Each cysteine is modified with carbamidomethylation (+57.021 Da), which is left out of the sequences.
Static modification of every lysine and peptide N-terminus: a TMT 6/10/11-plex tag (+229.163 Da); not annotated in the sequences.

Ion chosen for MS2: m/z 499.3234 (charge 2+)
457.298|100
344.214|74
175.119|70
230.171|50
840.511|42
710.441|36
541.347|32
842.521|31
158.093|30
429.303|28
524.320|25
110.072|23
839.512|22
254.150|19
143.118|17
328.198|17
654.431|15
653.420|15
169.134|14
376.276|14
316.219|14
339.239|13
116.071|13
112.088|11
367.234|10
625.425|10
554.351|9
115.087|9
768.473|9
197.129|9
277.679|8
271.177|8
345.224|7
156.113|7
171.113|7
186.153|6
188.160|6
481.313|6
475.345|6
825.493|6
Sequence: NLPVGLR
Est. probability: 99%
Formula: C42[13C]4H81N12[15N]O11
Mass error: +3.9 ppm
Bond coverage: 6 of 6
From protein: Leiomodin-2 (Lmod2, Q3UHZ5)
Location: 45-51
Protein's organism: Mus musculus
Peaks accounted for:
457.298|100 <b2>
344.214|74 <b1>
175.119|70 <y1>
230.171|50 <cleaved tag>
840.511|42 <none>
710.441|36 <b5>
541.347|32 <y5>
842.521|31 <none>
158.093|30 <y1-NH3>
429.303|28 <a2>
524.320|25 <y5-NH3>
110.072|23 <none>
839.512|22 <none>
254.150|19 <PVG internal>
143.118|17 <GL-CO internal>
328.198|17 <y3-NH3>
654.431|15 <y6>
653.420|15 <b4>
169.134|14 <PV-CO internal>
376.276|14 <none>
316.219|14 <a1>
339.239|13 <none>
116.071|13 <none>
112.088|11 <immonium R-NH3>
367.234|10 <LPVG internal>
625.425|10 <a4>
554.351|9 <b3>
115.087|9 <none>
768.473|9 <none>
197.129|9 <PV internal>
277.679|8 <none>
271.177|8 <y5++>
345.224|7 <y3>
156.113|7 <none>
171.113|7 <GL internal>
186.153|6 <none>
188.160|6 <none>
481.313|6 <none>
475.345|6 <none>
825.493|6 <none>

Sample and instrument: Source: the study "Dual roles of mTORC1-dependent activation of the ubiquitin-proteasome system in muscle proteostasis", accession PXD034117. Taxonomy: Mus musculus. Proteins were proteolysed with trypsin. Note that the instrument was Q Exactive HF.